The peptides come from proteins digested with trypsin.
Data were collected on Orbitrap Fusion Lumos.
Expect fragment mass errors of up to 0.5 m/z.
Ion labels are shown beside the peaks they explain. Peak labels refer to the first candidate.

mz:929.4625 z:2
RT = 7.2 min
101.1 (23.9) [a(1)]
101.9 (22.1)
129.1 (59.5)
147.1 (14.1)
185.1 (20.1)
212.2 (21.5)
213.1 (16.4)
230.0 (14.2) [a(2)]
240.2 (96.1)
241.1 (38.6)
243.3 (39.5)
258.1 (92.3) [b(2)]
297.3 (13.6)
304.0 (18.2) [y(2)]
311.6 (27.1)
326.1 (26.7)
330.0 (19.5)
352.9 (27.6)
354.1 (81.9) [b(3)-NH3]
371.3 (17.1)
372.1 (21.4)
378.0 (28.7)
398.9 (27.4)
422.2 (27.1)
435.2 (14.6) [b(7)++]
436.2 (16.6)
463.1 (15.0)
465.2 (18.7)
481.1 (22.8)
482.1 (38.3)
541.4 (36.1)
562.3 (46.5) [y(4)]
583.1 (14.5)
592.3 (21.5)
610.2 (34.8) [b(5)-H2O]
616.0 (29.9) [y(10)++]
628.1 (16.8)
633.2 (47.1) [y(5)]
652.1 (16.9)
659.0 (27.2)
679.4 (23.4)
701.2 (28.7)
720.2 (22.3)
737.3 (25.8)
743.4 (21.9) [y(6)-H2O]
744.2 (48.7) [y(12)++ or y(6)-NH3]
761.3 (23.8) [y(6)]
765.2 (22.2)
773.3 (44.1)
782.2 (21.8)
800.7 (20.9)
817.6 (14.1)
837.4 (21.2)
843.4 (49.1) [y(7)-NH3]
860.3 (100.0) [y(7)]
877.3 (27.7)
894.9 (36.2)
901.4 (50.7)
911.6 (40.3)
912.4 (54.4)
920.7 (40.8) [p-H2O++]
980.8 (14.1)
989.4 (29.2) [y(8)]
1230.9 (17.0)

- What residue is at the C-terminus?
  It is arginine (R).

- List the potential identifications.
  QEIEQKLEVQAEEER
P(correct): 0.99

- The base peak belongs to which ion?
  m/z 860.3 = y(7); the last 7 residues (VQAEEER), charge 1+.

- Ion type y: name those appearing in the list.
  y2, y4, y5, y6, y7, y8 and y10.

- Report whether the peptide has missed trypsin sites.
  Yes; the enzyme missed 1, after K6.

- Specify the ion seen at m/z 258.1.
  At m/z 258.1: b(2), corresponding to the first 2 residues (QE), charge 1+.